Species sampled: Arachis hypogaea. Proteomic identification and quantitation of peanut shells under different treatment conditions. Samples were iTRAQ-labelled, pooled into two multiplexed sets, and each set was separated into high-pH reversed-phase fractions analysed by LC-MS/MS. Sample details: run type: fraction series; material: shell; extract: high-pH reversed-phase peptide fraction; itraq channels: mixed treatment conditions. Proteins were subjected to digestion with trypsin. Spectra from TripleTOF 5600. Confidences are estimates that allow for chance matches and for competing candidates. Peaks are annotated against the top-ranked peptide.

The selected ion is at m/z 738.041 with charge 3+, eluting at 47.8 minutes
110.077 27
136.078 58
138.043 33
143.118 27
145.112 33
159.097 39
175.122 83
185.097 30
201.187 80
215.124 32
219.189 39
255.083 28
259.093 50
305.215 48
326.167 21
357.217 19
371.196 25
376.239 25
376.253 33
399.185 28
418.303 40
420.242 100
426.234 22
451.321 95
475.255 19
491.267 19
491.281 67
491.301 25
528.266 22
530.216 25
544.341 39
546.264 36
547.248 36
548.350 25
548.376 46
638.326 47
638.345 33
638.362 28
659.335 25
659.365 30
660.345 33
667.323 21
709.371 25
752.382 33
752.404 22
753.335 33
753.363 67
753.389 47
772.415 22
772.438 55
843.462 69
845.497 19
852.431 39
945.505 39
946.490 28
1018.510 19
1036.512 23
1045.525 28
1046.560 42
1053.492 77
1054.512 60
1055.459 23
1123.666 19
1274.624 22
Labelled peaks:
mz,ion
175.122,y1
546.264,y4
659.335,y5
772.438,y6
843.462,y7
420.242,b1
491.281,b2
638.345,b3
753.363,b4
852.431,b5
1054.512,b7
371.196,int IQE
305.215,cleaved tag
Putative peptide: (+304.21)-DAFN(+0.98)VSDLTTALIQENR
Conf.: 70%
Other contenders: (+304.21)-DAFNVSDLTTALIQEN(+0.98)R 20%
The peaks do not settle the modification site.